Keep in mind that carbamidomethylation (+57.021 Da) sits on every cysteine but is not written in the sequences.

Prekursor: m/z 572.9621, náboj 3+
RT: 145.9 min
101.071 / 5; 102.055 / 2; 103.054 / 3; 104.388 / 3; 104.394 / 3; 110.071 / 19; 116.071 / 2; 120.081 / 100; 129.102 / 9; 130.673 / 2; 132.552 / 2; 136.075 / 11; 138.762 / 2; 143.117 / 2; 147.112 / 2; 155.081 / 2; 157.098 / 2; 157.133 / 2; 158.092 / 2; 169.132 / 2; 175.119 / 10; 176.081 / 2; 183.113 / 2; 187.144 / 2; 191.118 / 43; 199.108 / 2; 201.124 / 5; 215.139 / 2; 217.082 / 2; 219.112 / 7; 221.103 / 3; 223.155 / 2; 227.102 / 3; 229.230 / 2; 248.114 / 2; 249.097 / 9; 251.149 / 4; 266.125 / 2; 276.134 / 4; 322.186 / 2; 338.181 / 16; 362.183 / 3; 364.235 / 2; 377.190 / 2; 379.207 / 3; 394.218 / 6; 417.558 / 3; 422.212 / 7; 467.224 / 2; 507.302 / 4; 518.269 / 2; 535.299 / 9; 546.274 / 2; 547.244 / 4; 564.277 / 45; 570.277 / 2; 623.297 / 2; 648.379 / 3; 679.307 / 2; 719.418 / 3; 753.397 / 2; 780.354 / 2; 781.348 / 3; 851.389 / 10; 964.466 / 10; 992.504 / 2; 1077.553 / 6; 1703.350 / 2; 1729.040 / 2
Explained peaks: 175.119 y(1) +R, 338.181 y(2) +Y, 467.224 y(3) +E, 564.277 y(4) +P, 679.307 y(5) +D, 780.354 y(6) +T, 851.389 y(7) +A, 964.466 y(8) +I, 1077.553 y(9) +L, 219.112 b(2) +AF, 276.134 b(3) +G, 753.397 b(7), 158.092 y(1)-NH3, 623.297 b(6)-NH3, 191.118 a(2), 129.102 int. GV-CO, 157.098 int. GV, 199.108 int. PE-CO, 217.082 int. TD, 223.155 int. HL-CO, 227.102 int. PE, 251.149 int. HL, 266.125 int. QH, 364.235 int. HLI, 379.207 int. QHL, 422.212 int. GVQH, 101.071 immonium Q, 102.055 immonium E, 110.071 immonium H, 120.081 immonium F, 136.075 immonium Y
Match: AFGVQHLIATDPEYR
Chance of being right: 99%
Modifications: none | Theoretical neutral mass: 1715.8631 Da | Precursor error: +0.8 ppm | Intensity explained: 76% | Cleavages seen: 11 of 14 | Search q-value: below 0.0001 | Neutral mass: 1715.864 Da

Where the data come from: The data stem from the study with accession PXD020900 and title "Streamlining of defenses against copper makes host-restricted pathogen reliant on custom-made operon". Sample: Bordetella bronchiseptica. Experimental condition: material: cells; medium: Stainer-Scholte medium. Digest: trypsin. Which instrument? Q Exactive.